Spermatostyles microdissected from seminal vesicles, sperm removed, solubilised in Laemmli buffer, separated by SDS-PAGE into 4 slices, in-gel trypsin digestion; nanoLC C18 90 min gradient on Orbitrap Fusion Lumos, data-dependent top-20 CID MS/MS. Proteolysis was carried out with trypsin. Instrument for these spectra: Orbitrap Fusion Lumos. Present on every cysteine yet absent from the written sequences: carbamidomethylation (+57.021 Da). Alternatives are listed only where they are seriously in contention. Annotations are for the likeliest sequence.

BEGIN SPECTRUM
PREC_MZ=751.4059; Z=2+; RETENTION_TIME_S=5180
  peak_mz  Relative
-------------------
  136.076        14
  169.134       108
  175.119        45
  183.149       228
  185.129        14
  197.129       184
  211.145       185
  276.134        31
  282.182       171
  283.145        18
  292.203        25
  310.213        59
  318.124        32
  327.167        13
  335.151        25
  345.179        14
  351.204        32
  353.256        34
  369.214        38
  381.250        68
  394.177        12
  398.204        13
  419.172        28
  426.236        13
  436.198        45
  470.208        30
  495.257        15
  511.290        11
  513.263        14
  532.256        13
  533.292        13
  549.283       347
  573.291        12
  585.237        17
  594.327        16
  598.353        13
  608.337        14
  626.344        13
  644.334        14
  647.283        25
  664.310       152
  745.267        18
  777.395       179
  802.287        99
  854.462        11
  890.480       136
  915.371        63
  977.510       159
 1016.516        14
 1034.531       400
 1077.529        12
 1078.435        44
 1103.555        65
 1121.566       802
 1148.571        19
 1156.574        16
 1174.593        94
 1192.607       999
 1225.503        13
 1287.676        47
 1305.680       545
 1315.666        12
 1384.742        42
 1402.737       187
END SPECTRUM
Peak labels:
175.119,y1
335.151,y2
436.198,y3
549.283,y4
664.310,y5
777.395,y6
890.480,y7
977.510,y8
1034.531,y9
1121.566,y10
1192.607,y11
1305.680,y12
1402.737,y13
197.129,b2
310.213,b3
381.250,b4
318.124,y2-NH3
419.172,y3-NH3
532.256,y4-NH3
647.283,y5-NH3
1016.516,y9-H2O
1103.555,y10-H2O
1174.593,y11-H2O
1287.676,y12-H2O
292.203,b3-H2O
594.327,b7-H2O
169.134,a2
353.256,a4
183.149,PL-CO internal
185.129,LA internal
211.145,PL internal
282.182,PLA internal
345.179,SGSL internal
369.214,PLAS internal
426.236,PLASG internal
Suggested sequence: VPLASGSLIDLTCR, probability 99%
Elemental formula: C64H112N18O21S
Monoisotopic mass: 1500.7970 Da
Precursor error: +0.2 ppm
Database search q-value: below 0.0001
Further peaks fit a co-eluting peptide: AGFFYLGCDCYK, charge 2, m/z 750.82; its peaks: b3 276.134, y3 470.208, y4 585.237, y5 745.267, y6 802.287, y7 915.371, y8 1078.435, y9 1225.503